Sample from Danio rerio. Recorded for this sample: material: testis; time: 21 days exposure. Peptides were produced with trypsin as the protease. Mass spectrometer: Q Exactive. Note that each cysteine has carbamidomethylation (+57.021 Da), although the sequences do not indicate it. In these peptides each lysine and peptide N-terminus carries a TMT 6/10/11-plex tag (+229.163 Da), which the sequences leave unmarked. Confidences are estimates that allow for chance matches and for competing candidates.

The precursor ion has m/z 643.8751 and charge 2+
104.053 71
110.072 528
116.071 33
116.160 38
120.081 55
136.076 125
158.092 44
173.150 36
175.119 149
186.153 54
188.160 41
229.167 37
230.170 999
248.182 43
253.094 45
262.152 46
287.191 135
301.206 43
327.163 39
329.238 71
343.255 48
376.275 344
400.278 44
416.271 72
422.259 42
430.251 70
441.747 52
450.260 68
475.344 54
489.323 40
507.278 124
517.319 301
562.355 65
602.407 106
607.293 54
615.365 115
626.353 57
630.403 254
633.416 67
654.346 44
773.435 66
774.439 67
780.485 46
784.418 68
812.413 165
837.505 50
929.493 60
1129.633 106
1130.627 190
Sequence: GYGFGTVK (very strong)
Formula: C55[13C]8H97N11[15N]2O15
Explained intensity: 45%
Backbone bonds with an ion: 6 of 7
Source protein: Non-selective voltage-gated ion channel VDAC3 (vdac3, B0R197)
Protein positions: 56-63
Protein's organism: Danio rerio
Measured neutral mass: 1285.736 Da
Fragment annotation: 120.081 = imm F; 136.076 = imm Y; 230.170 = intact tag; 287.191 = b1; 376.275 = y1; 422.259 = a2; 450.260 = b2; 475.344 = y2; 507.278 = b3; 626.353 = a4; 633.416 = y4; 654.346 = b4; 780.485 = y5; 784.418 = a6; 812.413 = b6; 837.505 = y6